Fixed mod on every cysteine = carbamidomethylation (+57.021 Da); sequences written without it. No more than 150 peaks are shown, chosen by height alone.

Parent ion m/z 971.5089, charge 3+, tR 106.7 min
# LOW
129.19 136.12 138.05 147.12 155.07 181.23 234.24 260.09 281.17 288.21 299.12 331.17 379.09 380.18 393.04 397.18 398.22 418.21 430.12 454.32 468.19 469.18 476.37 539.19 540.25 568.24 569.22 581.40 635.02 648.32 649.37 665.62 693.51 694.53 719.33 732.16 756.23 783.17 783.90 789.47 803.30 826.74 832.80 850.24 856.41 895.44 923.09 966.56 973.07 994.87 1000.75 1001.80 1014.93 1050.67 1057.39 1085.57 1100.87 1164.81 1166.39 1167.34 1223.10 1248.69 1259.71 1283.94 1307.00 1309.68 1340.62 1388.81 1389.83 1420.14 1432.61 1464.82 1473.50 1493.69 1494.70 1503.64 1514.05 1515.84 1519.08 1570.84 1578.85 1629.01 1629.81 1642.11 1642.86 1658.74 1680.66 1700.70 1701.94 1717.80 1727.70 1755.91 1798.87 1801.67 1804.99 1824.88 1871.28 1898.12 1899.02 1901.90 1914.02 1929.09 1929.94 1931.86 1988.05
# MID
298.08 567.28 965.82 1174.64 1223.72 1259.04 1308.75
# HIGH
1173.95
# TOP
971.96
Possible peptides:
  HCVAVPSCPAELLK[Acetyl]PIHEITAEAISK: medium, 80%
Observed mass: 2911.505 Da
Labelled peaks: 234.24 [y_2] | 418.21 [y_4] | 719.33 [y_7] | 1308.75 [y_12] | 1173.95 [y_21^2] | 1223.10 [y_22^2] | 1259.04 [y_23^2] | 298.08 [b_2] | 397.18 [b_3] | 468.19 [b_4] | 567.28 [b_5] | 832.80 [b_22^3] | 1283.94 [b_23^2] | 856.41 [b_23^3] | 1164.81 [y_21-H2O^2] | 379.09 [b_3-H2O] | 1174.64 [b_21-H2O^2] | 965.82 [prec-H2O^3] | 398.22 [b_3+i] | 469.18 [b_4+i] | 568.24 [b_5+i] | 1309.68 [y_12+i]

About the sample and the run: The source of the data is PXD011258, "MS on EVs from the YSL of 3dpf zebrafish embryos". Source species: Danio rerio. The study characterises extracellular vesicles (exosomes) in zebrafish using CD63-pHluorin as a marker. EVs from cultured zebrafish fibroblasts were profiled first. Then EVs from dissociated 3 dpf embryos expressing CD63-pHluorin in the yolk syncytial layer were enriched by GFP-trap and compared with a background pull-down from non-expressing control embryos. Conditions of this sample: material: extracellular vesicles. The proteins underwent trypsin digestion. Instrument used: LTQ Orbitrap. Fragmentation used: HCD. MS2 resolution: low (0.5 m/z tolerance).